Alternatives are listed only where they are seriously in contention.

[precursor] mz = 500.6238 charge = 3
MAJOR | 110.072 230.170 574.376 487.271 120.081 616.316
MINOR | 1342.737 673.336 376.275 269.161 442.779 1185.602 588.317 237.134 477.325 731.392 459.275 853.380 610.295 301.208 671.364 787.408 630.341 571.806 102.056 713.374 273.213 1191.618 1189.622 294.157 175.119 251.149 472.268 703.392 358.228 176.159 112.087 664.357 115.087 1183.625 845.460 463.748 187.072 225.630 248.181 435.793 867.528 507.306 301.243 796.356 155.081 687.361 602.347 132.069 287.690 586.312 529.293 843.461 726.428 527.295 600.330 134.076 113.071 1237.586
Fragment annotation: y1 +K(tmt) (376.28), y2 +T (477.33), y3 +P (574.38), y3^2+ (287.69), y6^2+ +GPR (442.78), y7^2+ +E (507.31), y9^2+ +GE (600.33), b1 +(tmt)-A (301.21), b2 +G (358.23), b3 +E (487.27), b4 +E (616.32), b5 +G (673.34), b7^2+ +PR (463.75), y6-NH3 (867.53), a1 (273.21), a3 (459.28), a4 (588.32), E immonium (102.06), R-NH3 immonium (112.09), cleaved tag (230.17)
Top hit: (tmt)-AGEEGPRPTK(tmt) (firm)
Modified residues: a TMT 6/10/11-plex tag on the N-terminus and a TMT 6/10/11-plex tag on K10; Monoisotopic mass: 1498.8509 Da; Error: -0.9 ppm; Explained intensity: 45%; Cleavages seen: 8 of 9; Source protein: Probable fibrosin-1 (FBRS, Q9HAH7); Species: Homo sapiens

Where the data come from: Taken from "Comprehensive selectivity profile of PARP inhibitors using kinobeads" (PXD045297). Derived from Homo sapiens. The sample: material: lysate mix of HEK293, K-562, HepG2 cells and placenta; method: kinobeads pull-down, TMT labelled. Protease for the digest: trypsin.